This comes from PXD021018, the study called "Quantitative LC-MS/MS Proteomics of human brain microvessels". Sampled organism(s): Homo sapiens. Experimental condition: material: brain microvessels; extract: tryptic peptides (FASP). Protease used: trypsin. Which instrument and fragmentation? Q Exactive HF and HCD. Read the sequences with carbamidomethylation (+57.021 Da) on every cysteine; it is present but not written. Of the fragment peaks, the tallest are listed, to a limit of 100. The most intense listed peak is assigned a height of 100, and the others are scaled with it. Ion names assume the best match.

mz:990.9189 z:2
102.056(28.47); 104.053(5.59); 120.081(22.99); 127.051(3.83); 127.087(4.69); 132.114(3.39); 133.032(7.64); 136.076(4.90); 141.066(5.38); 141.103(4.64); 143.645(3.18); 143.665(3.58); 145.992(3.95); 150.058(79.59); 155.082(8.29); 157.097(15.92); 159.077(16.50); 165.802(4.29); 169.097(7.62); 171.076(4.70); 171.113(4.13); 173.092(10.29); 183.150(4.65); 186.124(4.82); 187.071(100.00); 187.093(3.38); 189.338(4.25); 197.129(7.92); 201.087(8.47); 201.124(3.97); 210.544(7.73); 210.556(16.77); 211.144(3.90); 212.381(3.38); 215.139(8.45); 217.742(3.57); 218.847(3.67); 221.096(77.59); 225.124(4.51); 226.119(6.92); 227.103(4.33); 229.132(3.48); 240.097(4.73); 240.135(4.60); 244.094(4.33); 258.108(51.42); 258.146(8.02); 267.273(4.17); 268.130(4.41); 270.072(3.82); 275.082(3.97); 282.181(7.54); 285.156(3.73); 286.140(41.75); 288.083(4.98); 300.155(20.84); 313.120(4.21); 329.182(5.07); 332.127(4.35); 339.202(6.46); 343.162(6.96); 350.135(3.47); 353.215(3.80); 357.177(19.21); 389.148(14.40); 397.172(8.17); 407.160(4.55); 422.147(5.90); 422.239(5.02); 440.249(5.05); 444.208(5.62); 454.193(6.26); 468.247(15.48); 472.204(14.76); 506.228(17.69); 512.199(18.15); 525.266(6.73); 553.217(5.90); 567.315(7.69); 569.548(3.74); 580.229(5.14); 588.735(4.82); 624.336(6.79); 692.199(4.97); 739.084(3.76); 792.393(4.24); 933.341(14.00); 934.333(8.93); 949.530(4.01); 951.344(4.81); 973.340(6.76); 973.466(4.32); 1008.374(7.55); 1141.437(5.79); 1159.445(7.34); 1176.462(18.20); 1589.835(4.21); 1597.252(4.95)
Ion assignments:
- y1, 150.06
- y2, 221.10
- int GEA, 258.11
- int LGD, 286.14
- a1, 102.06
- imm. F, 120.08
- b3, 300.16
- int VGEA, 357.18
- b11, 1176.46
- b5-H2O, 512.20
- y5, 506.23
- int PALGE, 468.25
- y4-H2O, 389.15
- b8-H2O, 933.34
- b8-NH3, 934.33
- a2, 215.14
- b4-H2O, 397.17
- int PALGEV, 567.32
- b9, 1008.37
- int PAL, 282.18
- b11-NH3, 1159.45
- int GEVG, 343.16
- int GPA, 226.12
- int GPAL, 339.20
- int CNF, 422.15
- imm. M, 104.05
- int GDD, 288.08
- b8, 951.34
- int GEA-H2O, 240.10
- y4, 407.16
- b2-H2O, 225.12
- y3-H2O, 332.13
- y10, 973.47
- y3, 350.14
Candidate: ELGDDCNFGPALGEVGEAM
Estimated confidence: 0.99
Competing matches: nothing close
PTMs: only the fixed ones
Molecular formula: C82H125N21O32S2
Calculated monoisotopic mass: 1979.8241 Da
Mass error: -0.4 ppm
Matched intensity: 55%
Bond coverage: 9 of 18
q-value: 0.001
From protein: Endophilin-A1 (SH3GL2, Q99962)
Residues: 103-121
Species: Homo sapiens
Peptide ends: one end was not made by the enzyme